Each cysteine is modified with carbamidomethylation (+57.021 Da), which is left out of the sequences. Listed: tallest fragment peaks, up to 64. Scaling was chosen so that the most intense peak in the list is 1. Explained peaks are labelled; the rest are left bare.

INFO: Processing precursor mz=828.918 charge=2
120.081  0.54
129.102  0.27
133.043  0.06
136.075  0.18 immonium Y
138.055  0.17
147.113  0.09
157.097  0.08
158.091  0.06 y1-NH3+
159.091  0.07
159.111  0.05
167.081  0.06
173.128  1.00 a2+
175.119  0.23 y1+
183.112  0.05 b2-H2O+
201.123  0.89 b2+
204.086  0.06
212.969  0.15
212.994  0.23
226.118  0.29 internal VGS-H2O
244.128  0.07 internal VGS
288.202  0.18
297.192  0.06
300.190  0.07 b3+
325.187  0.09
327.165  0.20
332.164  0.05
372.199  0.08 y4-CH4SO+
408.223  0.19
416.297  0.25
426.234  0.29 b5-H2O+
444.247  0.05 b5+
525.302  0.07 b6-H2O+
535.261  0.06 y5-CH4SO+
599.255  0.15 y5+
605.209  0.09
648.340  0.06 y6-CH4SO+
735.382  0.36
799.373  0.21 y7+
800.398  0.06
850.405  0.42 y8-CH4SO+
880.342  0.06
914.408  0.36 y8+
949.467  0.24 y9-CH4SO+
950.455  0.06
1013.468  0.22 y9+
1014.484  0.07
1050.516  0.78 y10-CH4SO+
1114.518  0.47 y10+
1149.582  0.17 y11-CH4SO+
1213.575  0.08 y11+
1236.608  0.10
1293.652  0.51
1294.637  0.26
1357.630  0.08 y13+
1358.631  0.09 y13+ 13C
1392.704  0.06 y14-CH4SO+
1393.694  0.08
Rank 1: TVVGSVTVDSIYGGM[+15.9949]R - near certain
PTMs: oxidation on M15
Chemical formula: C70H117N19O25S
Explained intensity: 60%
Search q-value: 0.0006
Measured neutral mass: 1655.821 Da

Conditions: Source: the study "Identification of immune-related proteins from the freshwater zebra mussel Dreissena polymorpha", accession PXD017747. Source organism: Dreissena polymorpha. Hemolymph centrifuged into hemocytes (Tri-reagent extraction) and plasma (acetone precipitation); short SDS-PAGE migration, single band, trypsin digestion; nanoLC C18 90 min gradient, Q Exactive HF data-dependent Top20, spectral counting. Protein digestion was performed with trypsin. MS/MS acquired on Q Exactive HF.